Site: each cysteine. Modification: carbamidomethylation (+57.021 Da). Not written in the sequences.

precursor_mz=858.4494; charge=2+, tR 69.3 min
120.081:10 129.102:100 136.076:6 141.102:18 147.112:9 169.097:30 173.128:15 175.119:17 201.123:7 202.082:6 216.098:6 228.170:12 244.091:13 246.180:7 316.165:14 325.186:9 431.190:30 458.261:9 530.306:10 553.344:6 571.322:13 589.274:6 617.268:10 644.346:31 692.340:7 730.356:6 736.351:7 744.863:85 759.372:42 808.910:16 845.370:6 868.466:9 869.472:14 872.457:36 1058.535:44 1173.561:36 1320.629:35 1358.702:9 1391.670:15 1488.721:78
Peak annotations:
mz,ion
175.119,y1+
530.306,y5+
644.346,y6+
759.372,y7+
872.457,y8+
1058.535,y9+
1173.561,y10+
1320.629,y11+
1391.670,y12+
1488.721,y13+
744.863,y13++
808.910,y14++
228.170,b2+
736.351,y13-NH3++
141.102,internal-PA-CO
169.097,internal-PA
316.165,internal-PAF
431.190,internal-PAFD
617.268,internal-PAFDW
730.356,internal-PAFDWL
120.081,immonium F
Peptide candidates: {"VKPAFDWLDNGNALR": "high"}
Chemical formula: C78H118N22O22
Theoretical neutral mass: 1714.8791 Da
Precursor error: +3.0 ppm
Neutral mass: 1714.884 Da
Residues whose order the peaks leave open: G11-L14

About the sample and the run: The sample material stems from Nasonia vitripennis. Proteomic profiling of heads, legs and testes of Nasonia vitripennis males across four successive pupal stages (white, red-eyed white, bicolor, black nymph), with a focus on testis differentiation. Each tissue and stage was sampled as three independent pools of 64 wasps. enzyme=trypsin. Measurements were performed with Q Exactive HF as the instrument.